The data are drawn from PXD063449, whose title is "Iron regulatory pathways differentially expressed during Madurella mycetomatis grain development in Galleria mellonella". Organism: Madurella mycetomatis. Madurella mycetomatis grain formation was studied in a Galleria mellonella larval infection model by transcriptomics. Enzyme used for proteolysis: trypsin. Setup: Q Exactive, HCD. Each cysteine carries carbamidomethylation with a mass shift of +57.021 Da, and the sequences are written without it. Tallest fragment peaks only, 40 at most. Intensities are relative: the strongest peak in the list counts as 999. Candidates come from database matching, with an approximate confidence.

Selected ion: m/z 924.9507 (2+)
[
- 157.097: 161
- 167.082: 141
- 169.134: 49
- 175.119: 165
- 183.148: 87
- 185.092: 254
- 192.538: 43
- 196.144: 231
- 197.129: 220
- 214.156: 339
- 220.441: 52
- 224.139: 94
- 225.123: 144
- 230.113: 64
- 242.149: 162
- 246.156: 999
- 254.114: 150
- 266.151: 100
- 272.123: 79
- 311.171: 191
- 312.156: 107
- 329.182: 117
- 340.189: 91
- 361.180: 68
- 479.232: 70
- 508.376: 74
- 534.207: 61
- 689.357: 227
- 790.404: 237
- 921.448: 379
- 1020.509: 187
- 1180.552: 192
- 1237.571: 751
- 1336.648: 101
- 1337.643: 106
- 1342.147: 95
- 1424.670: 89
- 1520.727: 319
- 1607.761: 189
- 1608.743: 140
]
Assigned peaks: 175.119 y1 +R; 246.156 y2 +A; 361.180 y3 +D; 689.357 y7; 790.404 y8 +T; 921.448 y9 +M; 1020.509 y10 +V; 1180.552 y11 +C; 1237.571 y12 +G; 1336.648 y13 +V; 1520.727 y15 +PS; 1607.761 y16 +S; 242.149 b2 +QI; 329.182 b3 +S; 224.139 b2-H2O; 225.123 b2-NH3; 311.171 b3-H2O; 312.156 b3-NH3; 214.156 a2; 157.097 VG internal; 167.082 SP-H2O internal; 185.092 SP internal; 254.114 SPS-H2O internal; 272.123 SPS internal; 1337.643 y13 iso1
Putative IDs:
1) QISPSVGCVMTGSIADAR: firm
Molecular formula: C75H129N23O27S2 | Calculated monoisotopic mass: 1847.8870 Da | Precursor error: -0.1 ppm | Explained intensity: 80% | Bonds covered: 12 of 17 | Neutral mass: 1847.887 Da | Order not fixed by the main ion series: Q1-I2, P4-S5, G12-A15